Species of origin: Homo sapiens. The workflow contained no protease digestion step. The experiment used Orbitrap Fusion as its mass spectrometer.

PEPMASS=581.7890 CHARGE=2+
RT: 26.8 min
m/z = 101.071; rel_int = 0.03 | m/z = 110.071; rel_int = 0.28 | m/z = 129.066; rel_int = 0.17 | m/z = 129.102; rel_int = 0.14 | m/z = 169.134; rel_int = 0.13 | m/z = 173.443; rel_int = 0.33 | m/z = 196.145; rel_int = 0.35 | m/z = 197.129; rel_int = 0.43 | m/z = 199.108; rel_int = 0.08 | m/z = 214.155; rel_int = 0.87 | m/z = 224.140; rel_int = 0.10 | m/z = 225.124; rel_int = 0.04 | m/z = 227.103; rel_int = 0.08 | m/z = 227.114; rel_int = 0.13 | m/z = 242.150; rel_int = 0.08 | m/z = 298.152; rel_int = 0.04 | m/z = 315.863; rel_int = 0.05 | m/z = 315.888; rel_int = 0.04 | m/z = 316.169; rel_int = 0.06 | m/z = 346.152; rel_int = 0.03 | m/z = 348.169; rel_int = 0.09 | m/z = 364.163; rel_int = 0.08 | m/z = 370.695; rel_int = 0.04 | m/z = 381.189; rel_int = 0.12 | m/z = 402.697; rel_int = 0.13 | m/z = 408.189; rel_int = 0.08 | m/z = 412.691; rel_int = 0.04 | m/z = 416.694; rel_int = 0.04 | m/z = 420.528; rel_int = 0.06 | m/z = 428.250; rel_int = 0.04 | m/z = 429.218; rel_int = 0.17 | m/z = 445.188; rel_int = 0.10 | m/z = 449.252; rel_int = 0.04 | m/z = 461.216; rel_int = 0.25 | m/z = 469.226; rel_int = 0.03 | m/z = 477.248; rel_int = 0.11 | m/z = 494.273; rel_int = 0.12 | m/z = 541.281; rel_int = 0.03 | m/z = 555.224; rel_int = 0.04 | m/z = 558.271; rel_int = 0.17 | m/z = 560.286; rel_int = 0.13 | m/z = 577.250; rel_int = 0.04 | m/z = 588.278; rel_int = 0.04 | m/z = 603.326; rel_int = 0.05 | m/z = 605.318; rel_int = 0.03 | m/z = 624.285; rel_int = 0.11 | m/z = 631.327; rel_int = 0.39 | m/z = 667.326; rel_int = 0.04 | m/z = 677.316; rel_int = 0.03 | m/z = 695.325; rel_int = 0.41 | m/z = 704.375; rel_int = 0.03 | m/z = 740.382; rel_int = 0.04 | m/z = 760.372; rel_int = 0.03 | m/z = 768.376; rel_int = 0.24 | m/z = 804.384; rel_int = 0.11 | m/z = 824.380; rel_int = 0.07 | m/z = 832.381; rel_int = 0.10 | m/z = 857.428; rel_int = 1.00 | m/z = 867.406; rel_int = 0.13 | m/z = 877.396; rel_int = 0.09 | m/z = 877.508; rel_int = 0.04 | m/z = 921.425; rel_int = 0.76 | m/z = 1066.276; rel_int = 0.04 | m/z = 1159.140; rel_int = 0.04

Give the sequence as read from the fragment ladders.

Neutral mass 1161.563 Da (precursor m/z 581.7890, 2+).

y ions: C-terminus first, starting mass water plus a proton (19.018):
y2 227.114: +208.096 = a gap that fits A + H (order open)
y3 298.152: +71.038 = A
y4 445.188: +147.036 = M(+15.99)
y5 558.271: +113.083 = L/I
y6 695.325: +137.054 = H
y7 824.380: +129.055 = E
y8 921.425: +97.045 = P
Between the last y ion and the whole peptide (MH+): 241.15 = a gap that fits L/I + Q (order open)

These singly charged ions give only part of the sequence: <gap 241.15>PEHLM(+15.99)A<gap 208.096>. Read L as L or I.

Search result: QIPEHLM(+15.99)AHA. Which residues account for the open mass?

241.15 = QI (calculated 241.143)
208.096 = HA (calculated 208.096)
Its calculated mass is 1161.560 Da, and the precursor gives 1161.563.

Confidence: 99%
Peak labels:
y8-CH4SO: 857.428
a2: 214.155
y8: 921.425
y6: 695.325
immonium H: 110.071
y8++: 461.216
y5: 558.271
y8-CH4SO++: 429.218
y2: 227.114
y5-CH4SO: 494.273
y4-CH4SO: 381.189
int. IPEH: 477.248
int. PEHLM(+15.99): 624.285
b2-H2O: 224.140
y4: 445.188
y6++: 348.169
int. PEH: 364.163
b2: 242.150
y7: 824.380
y6-CH4SO++: 316.169
b5-NH3: 588.278
y3: 298.152
y7++: 412.691
b2-NH3: 225.124
y7-CH4SO: 760.372
int. PEH-H2O: 346.152
int. HLM(+15.99)A: 469.226
a1: 101.071